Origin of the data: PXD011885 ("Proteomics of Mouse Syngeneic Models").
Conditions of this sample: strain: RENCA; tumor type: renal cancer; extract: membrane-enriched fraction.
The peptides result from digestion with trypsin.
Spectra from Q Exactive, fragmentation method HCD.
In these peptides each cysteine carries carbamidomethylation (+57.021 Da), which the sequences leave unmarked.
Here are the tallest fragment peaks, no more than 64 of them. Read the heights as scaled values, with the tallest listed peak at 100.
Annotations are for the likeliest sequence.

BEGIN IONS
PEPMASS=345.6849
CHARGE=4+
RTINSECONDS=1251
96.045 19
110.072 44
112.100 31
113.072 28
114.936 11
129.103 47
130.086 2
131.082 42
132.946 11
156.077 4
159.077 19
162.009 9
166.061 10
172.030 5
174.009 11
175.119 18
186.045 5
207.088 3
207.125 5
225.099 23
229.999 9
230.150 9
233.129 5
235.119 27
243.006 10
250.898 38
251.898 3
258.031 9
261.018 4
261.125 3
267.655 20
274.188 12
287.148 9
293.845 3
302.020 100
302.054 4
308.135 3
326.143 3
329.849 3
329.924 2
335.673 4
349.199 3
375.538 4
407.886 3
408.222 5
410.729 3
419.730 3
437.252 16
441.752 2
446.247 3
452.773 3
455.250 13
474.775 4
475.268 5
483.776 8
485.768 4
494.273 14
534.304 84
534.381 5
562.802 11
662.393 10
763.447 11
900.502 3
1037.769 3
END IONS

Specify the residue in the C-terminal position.
Arginine (R).

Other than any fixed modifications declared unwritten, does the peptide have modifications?
No modification to report.

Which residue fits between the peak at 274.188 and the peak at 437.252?
Observed difference: 163.064. Matching residue: tyrosine (Y). Residue mass: 163.063.

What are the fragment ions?
175.119 (y1); 274.188 (y2); 437.252 (y3); 534.304 (y4); 267.655 (y4^2+); 662.393 (y5); 763.447 (y6); 900.502 (y7); 494.273 (y8^2+); 329.849 (y8^3+); 562.802 (y9^2+); 375.538 (y9^3+); 407.886 (y10^3+); 159.077 (b2); 441.752 (y7-H2O^2+); 131.082 (a2); 110.072 (imm(H))

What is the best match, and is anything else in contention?
GTPHSHTKPYVR [firm, 99%]

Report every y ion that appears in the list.
y1, y2, y3, y4, y5, y6, y7, y8, y9 and y10.

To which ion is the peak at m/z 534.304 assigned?
The ion y4 gives the peak at m/z 534.304; it corresponds to the last 4 residues (PYVR), charge 1+.

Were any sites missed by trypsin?
None were missed.